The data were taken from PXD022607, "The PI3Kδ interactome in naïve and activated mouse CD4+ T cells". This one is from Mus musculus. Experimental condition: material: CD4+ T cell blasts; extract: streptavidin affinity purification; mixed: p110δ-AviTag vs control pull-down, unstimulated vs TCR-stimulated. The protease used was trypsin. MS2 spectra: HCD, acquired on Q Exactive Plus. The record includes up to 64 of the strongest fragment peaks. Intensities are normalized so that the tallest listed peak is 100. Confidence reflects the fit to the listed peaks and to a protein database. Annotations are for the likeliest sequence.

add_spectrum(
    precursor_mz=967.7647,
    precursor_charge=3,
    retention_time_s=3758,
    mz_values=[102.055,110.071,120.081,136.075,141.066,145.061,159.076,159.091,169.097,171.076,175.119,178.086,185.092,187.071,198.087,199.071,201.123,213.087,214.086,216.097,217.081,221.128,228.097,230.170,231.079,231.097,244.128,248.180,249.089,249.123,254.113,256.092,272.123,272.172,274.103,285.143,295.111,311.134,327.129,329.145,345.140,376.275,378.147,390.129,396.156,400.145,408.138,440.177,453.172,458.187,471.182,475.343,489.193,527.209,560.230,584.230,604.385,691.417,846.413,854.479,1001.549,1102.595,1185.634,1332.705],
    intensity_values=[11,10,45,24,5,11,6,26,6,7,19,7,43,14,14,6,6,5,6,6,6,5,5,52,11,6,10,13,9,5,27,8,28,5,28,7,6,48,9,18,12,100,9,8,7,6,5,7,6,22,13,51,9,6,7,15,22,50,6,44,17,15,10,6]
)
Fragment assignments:
- 376.28: y1
- 475.34: y2
- 604.39: y3
- 691.42: y4
- 854.48: y5
- 1001.55: y6
- 1102.60: y7
- 185.09: b2
- 272.12: b3
- 329.15: b4
- 458.19: b5
- 1185.63: y8-CH4SO
- 1332.71: y9-CH4SO
- 254.11: b3-H2O
- 311.13: b4-H2O
- 440.18: b5-H2O
- 527.21: b6-H2O
- 584.23: b7-H2O
- 244.13: a3
- 141.07: internal AS-H2O
- 145.06: internal SG
- 159.08: internal AS
- 187.07: internal GE
- 198.09: internal ASG-H2O
- 199.07: internal ES-H2O
- 213.09: internal TE-H2O
- 216.10: internal ASG
- 217.08: internal ES
- 221.13: internal TF-CO
- 231.08: internal M[+15.9949]T-H2O
- 231.10: internal TE
- 249.09: internal M[+15.9949]T
- 249.12: internal TF
- 256.09: internal SGE-H2O
- 274.10: internal SGE
- 295.11: internal FM[+15.9949]
- 345.14: internal ASGE
- 378.15: internal FM[+15.9949]T-H2O
- 396.16: internal FM[+15.9949]T
- 102.06: imm(E)
- 120.08: imm(F)
- 136.08: imm(Y)
- 230.17: tag ion
Candidate: [+42.0106]-AASGESGASGGGGSTEEAFM[+15.9949]TFYSEVK[+229.1629]
Reliability: very likely, 90%
Precursor error: -4.8 ppm
Matched intensity: 82%
Bond coverage: 11 of 26
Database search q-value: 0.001